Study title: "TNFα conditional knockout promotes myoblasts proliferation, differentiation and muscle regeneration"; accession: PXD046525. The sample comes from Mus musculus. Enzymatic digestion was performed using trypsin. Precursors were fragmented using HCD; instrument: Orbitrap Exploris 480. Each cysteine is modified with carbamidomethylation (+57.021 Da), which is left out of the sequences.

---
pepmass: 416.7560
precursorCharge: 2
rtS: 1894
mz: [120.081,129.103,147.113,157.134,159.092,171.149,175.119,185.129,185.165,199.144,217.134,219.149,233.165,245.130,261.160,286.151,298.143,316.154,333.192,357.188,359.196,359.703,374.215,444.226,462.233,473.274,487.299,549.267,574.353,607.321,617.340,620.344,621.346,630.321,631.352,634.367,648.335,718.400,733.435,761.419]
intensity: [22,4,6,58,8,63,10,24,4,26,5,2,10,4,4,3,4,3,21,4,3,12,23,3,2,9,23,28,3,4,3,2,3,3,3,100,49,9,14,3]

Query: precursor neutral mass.
831.497 Da, i.e. (m/z − 1.00728) × 2.

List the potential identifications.
VVFIAQR
Match probability: 0.99
Also possible: -

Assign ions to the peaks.
120.081 [Imm-F]; 157.134 [int(IA-CO)]; 171.149 [a2]; 175.119 [y1]; 185.129 [int(IA)]; 199.144 [b2]; 233.165 [int(FI-CO)]; 261.160 [int(FI)]; 286.151 [y2-NH3]; 357.188 [y3-NH3]; 374.215 [y3]; 487.299 [y4]; 617.340 [y5-NH3]; 634.367 [y5]; 733.435 [y6]

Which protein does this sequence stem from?
Small ribosomal subunit protein eS7 (Rps7, P62082), residues 92 to 98.

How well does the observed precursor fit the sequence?
The calculated m/z equals 416.7556; accordingly, the error equals +0.9 ppm.

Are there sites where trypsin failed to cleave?
Count: 0.